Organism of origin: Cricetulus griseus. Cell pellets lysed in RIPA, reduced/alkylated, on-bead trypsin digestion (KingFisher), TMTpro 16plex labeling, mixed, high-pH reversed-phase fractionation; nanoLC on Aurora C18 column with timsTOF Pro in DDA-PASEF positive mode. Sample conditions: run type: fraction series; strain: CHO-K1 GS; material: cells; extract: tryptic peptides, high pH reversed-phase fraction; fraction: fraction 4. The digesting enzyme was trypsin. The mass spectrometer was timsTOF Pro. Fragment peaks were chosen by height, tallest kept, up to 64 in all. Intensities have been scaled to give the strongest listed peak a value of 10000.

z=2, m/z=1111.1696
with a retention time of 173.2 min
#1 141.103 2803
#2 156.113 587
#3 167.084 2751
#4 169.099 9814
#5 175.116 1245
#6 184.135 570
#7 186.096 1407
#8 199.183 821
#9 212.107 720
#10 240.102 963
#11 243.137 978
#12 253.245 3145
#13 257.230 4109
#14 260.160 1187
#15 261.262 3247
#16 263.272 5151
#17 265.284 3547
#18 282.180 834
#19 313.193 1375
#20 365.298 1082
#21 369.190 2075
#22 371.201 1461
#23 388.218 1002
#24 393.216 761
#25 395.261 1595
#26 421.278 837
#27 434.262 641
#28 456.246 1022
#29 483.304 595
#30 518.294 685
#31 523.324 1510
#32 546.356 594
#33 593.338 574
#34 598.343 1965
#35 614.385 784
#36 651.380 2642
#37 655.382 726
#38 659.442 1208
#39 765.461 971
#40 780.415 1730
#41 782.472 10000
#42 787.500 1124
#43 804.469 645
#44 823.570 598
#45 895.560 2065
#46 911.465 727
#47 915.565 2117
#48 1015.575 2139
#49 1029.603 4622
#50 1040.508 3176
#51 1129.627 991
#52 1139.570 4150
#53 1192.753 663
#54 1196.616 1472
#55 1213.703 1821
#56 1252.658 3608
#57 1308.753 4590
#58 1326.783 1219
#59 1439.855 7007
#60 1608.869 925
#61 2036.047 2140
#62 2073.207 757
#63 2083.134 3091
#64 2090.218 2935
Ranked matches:
  (+304.21)-QIIQQNPSLLPALLQQI, 0.98
Calculated monoisotopic mass: 2220.3166 Da
Share of listed intensity explained: 38%
Bond coverage: 12 of 16
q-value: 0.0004
From protein: UV excision repair protein RAD23 (Rad23b, A0A8C2LWD6)
Protein's organism: Cricetulus griseus
Measured neutral mass: 2220.325 Da
Cleavage: one end was not made by the enzyme
Peak annotations: 782.472 = y(7), 1439.855 = b(10), 1029.603 = b(6), 1308.753 = b(9)-H2O, 2090.218 = b(16), 651.380 = PALLQQ internal, 915.565 = b(5), 895.560 = y(8), 1213.703 = b(8), 523.324 = PALLQ internal, 1326.783 = b(9), 659.442 = b(3), 260.160 = y(2), 787.500 = b(4), 388.218 = y(3), 243.137 = y(2)-NH3, 765.461 = y(7)-NH3, 282.180 = LPA internal, 614.385 = y(5), 2073.207 = b(16)-NH3, 1192.753 = y(11), 546.356 = b(2)